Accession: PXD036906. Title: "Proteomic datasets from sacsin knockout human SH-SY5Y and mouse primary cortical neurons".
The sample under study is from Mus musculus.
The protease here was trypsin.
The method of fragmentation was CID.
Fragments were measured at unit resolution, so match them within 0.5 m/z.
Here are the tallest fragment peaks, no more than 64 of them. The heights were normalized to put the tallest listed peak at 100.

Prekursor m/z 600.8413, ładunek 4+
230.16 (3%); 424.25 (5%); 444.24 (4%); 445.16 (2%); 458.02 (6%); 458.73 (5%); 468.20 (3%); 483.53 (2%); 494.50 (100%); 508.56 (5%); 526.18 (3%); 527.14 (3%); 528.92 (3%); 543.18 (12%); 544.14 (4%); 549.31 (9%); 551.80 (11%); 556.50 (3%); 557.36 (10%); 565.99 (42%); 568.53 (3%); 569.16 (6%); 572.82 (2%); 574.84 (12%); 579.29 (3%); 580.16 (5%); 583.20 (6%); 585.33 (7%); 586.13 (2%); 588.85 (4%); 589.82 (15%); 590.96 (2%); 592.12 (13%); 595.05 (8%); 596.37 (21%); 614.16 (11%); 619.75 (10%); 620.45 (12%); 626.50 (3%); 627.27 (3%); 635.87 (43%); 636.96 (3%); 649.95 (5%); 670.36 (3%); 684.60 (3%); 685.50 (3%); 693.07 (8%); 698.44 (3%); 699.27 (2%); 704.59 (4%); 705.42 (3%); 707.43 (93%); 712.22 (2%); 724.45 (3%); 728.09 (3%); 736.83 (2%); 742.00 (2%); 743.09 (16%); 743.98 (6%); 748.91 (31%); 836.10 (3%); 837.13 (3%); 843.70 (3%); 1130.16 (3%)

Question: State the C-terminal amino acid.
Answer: Arginine (R)

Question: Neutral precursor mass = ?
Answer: It comes to 2399.336 Da, via (m/z − 1.00728) × 4.

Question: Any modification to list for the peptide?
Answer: Yes, the peptide bears a TMT 6/10/11-plex tag on the N-terminus and a TMT 6/10/11-plex tag on K13.

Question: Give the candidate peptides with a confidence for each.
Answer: [+229.1629]-RVMLGETNPADSK[+229.1629]PGTIR
Probability: 99%
Other candidates: none found

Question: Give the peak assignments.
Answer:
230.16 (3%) ?; 424.25 (5%) ?; 444.24 (4%) ?; 445.16 (2%) ?; 458.02 (6%) ?; 458.73 (5%) ?; 468.20 (3%) ?; 483.53 (2%) ?; 494.50 (100%) y7 2+; 508.56 (5%) ?; 526.18 (3%) ?; 527.14 (3%) ?; 528.92 (3%) ?; 543.18 (12%) y5; 544.14 (4%) y5 iso1; 549.31 (9%) ?; 551.80 (11%) y8 2+; 556.50 (3%) ?; 557.36 (10%) ?; 565.99 (42%) b8 2+; 568.53 (3%) ?; 569.16 (6%) ?; 572.82 (2%) ?; 574.84 (12%) ?; 579.29 (3%) ?; 580.16 (5%) ?; 583.20 (6%) ?; 585.33 (7%) ?; 586.13 (2%) ?; 588.85 (4%) ?; 589.82 (15%) y15-H2O 3+; 590.96 (2%) ?; 592.12 (13%) ?; 595.05 (8%) ?; 596.37 (21%) p-H2O 4+; 614.16 (11%) b9 2+ or b13-H2O 3+; 619.75 (10%) ?; 620.45 (12%) b13 3+; 626.50 (3%) ?; 627.27 (3%) ?; 635.87 (43%) y10 2+; 636.96 (3%) ?; 649.95 (5%) b10 2+; 670.36 (3%) ?; 684.60 (3%) ?; 685.50 (3%) ?; 693.07 (8%) y11 2+; 698.44 (3%) ?; 699.27 (2%) ?; 704.59 (4%) ?; 705.42 (3%) ?; 707.43 (93%) b11 2+; 712.22 (2%) ?; 724.45 (3%) ?; 728.09 (3%) ?; 736.83 (2%) ?; 742.00 (2%) ?; 743.09 (16%) b17 3+ or y12 2+; 743.98 (6%) ?; 748.91 (31%) ?; 836.10 (3%) ?; 837.13 (3%) ?; 843.70 (3%) ?; 1130.16 (3%) ?

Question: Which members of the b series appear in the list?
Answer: b8, b10, b11 and b13.